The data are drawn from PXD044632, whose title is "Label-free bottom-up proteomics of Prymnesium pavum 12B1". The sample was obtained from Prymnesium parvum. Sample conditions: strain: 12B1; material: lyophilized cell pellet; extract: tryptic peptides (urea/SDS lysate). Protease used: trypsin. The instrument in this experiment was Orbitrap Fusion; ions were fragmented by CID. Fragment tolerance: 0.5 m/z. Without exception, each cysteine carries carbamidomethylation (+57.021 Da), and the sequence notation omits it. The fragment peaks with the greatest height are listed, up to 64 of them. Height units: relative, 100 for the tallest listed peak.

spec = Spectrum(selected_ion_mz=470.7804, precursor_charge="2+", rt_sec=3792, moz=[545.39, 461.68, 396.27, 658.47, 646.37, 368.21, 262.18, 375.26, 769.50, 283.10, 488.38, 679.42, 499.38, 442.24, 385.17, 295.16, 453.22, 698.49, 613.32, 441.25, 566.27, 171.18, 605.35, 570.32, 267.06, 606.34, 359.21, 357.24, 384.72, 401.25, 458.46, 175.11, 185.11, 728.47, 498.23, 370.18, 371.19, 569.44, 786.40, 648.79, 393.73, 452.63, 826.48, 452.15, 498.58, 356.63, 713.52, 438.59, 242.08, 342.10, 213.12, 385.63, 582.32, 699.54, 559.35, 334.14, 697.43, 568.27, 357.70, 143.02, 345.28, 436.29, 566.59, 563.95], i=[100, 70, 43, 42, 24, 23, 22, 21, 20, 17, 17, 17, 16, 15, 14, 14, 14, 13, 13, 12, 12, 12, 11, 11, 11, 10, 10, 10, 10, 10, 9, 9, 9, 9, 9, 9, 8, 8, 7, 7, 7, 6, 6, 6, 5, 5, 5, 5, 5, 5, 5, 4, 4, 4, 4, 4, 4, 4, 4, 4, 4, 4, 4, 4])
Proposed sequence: GPQIGLLSR (99%)
Mods: none; Formula: C41H73N13O12; Calculated mass: 939.5502 Da; Mass error: -4.2 ppm; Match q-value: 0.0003; Protein match: RNA helicase (AB1Y20_001034, A0AB34KAG5); Residues: 261-269; Organism: Prymnesium parvum; Observed mass: 939.546 Da; Order not fixed by the main ion series: G1-P2
Fragment ions: 175.11 [y1]; 262.18 [y2]; 283.10 [b3]; 357.24 [y3-H2O]; 368.21 [a4]; 375.26 [y3]; 393.73 [y7(2+)]; 396.27 [b4]; 436.29 [b5-NH3]; 453.22 [b5]; 461.68 [precursor-H2O(2+)]; 488.38 [y4]; 545.39 [y5]; 566.27 [b6]; 658.47 [y6]; 679.42 [b7]; 769.50 [y7-NH3]